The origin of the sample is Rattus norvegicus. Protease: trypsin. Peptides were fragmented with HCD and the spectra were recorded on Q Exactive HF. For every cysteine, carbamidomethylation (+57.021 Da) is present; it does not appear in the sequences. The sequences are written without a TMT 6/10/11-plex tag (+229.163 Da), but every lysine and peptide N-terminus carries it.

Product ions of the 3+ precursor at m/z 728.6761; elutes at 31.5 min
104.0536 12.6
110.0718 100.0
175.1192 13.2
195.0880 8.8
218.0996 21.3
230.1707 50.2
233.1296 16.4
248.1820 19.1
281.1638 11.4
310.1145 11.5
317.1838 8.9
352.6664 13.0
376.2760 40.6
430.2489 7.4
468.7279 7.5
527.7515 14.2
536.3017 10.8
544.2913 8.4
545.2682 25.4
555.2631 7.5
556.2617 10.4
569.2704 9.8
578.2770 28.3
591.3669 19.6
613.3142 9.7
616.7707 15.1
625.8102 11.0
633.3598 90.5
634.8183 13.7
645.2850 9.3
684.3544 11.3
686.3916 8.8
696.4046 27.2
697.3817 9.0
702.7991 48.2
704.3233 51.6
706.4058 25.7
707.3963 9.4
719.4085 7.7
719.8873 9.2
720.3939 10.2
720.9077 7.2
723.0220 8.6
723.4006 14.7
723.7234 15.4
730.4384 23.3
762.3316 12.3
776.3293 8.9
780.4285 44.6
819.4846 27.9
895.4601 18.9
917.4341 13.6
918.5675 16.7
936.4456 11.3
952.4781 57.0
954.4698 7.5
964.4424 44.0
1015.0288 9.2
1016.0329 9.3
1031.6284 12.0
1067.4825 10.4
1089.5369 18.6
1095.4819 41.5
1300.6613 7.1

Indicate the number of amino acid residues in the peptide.
It contains 14 residues.

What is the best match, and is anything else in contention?
AENCPYMHGDFPCK
Estimated probability: 99%

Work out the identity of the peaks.
imm. M (104.0536), imm. H (110.0718), int HG (195.0880), cleaved tag (230.1707), int HGD (310.1145), y3²⁺ (317.1838), y1 (376.2760), b2 (430.2489), y2 (536.3017), b3 (544.2913), y7²⁺ (545.2682), b8²⁺ (616.7707), y3 (633.3598), b9²⁺ (645.2850), b10²⁺ (702.7991), b4 (704.3233), b11²⁺ (776.3293), y4 (780.4285), y5 (895.4601), a6 (936.4456), y6 (952.4781), b6 (964.4424), a7 (1067.4825), y7 (1089.5369), b7 (1095.4819)

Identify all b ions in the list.
b2, b3, b4, b6, b7, b8, b9, b10 and b11.

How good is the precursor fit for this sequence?
Calculation gives m/z 728.6741, hence an error of +2.8 ppm.

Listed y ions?
y1, y2, y3, y4, y5, y6 and y7.